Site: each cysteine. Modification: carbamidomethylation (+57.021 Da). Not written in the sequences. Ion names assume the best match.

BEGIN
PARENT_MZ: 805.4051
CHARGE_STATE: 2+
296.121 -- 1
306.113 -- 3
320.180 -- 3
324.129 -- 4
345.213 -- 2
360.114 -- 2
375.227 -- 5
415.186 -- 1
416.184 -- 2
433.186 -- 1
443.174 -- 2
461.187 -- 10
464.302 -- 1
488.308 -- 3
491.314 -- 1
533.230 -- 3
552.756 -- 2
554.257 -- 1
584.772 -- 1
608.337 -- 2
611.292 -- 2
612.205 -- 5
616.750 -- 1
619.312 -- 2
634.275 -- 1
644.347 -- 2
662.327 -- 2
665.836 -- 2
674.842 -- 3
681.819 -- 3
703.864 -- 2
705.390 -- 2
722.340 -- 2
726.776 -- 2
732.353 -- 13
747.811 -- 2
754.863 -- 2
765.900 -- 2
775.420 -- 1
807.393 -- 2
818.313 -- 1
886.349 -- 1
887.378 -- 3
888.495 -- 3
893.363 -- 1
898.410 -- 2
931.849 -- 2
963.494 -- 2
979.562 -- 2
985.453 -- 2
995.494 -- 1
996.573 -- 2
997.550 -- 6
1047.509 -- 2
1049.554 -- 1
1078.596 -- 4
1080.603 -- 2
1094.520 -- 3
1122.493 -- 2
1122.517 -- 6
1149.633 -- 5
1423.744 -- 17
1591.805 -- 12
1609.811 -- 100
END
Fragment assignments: 375.227 = y3, 488.308 = y4, 1078.596 = y10, 1149.633 = y11, 1423.744 = y13, 324.129 = b3, 461.187 = b4, 985.453 = b10, 1122.517 = b11, 674.842 = b13(2+), 732.353 = b14(2+), 608.337 = y5-17, 703.864 = y13-17(2+), 443.174 = b4-18, 552.756 = b11-18(2+), 665.836 = b13-18(2+), 1094.520 = a11, 1609.811 = precursor
Rank 1: ADHHATN[Ammonia-loss]GVVHLIDK
Est. probability: 65%
Precursor neutral mass: 1608.796 Da

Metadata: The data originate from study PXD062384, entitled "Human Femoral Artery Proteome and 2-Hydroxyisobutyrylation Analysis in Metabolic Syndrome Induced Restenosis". The biological source of the sample is Homo sapiens. Peptides were generated by digestion with trypsin. Spectra from timsTOF Pro. Note that fragments of known charge are reported as if singly charged.